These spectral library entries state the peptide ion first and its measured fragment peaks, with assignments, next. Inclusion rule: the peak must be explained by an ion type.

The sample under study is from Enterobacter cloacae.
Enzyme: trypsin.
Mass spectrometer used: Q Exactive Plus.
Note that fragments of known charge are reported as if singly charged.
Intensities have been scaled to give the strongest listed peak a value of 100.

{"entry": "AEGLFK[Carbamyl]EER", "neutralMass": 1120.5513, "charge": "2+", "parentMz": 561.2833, "mz": [84.05, 86.10, 102.06, 112.09, 120.08, 143.12, 158.09, 171.11, 173.09, 175.12, 187.07, 201.09, 230.11, 240.10, 258.11, 304.16, 319.17, 343.20, 371.19, 433.20, 587.28, 604.31, 734.35, 751.38, 864.46, 904.45, 921.48], "I": [12, 100, 20, 3, 24, 23, 3, 16, 50, 30, 2, 39, 7, 3, 42, 15, 2, 14, 4, 16, 13, 15, 34, 39, 3, 28, 29], "ion": ["Imm-E-H2O", "Imm-L/I", "Imm-E", "Imm-R-NH3", "Imm-F", "internal-GL-CO", "y1-NH3", "internal-GL", "a2", "y1", "internal-EG", "b2", "a3", "b3-H2O", "b3", "y2", "internal-FK[Carbamyl]", "a4", "b4", "y3", "y4-NH3", "y4", "y5-NH3", "y5", "y6", "y7-NH3", "y7"]}
P(correct): 90%

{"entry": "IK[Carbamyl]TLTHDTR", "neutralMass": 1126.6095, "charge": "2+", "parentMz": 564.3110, "mz": [86.10, 110.07, 112.09, 158.09, 175.12, 268.17, 276.17, 285.19, 386.24, 391.20, 413.22, 507.77, 528.25, 629.30, 742.39, 826.41, 843.43, 997.50, 1014.53], "I": [59, 25, 3, 5, 40, 7, 73, 12, 5, 3, 6, 6, 12, 28, 17, 3, 100, 10, 2], "ion": ["Imm-L/I", "Imm-H", "Imm-R-NH3", "y1-NH3", "y1", "b2-NH3", "y2", "b2", "b3", "y3", "y7-H2O 2+", "y8 2+", "y4", "y5", "y6", "y7-NH3", "y7", "y8-NH3", "y8"]}
P(correct): 90%